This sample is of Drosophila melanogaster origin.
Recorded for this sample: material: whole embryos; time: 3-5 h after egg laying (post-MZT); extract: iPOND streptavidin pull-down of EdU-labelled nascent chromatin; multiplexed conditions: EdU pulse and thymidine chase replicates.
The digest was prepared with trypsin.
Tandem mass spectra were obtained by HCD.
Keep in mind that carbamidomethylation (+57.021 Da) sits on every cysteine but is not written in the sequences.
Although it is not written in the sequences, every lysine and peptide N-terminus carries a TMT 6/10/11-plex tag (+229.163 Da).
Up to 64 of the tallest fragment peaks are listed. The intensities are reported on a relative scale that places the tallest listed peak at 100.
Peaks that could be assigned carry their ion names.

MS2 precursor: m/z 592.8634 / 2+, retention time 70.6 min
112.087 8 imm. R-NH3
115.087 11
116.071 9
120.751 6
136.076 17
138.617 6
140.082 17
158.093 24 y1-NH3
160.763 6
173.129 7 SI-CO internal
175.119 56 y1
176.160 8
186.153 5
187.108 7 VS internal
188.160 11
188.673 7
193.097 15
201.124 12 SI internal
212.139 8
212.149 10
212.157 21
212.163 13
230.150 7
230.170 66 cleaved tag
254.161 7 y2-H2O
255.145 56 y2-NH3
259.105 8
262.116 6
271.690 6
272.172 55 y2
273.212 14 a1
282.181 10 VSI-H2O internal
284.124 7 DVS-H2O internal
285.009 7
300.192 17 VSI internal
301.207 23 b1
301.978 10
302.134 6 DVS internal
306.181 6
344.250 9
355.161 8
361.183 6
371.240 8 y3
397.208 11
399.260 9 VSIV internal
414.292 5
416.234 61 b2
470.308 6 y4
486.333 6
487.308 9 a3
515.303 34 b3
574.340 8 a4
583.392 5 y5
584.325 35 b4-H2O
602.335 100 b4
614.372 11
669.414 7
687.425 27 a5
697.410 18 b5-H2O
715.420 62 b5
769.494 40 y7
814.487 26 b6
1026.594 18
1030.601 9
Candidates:
1. ADVSIVVPR [very high, 99%]
Calculated monoisotopic mass: 1183.7128 Da
Backbone bonds with an ion: 8 of 8
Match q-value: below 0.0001
Protein match: Dihydropteridine reductase (Dhpr, Q9VSU6)
Location: 41-49
Taxon: Drosophila melanogaster
Neutral mass: 1183.712 Da
Order not shown by the fragments: none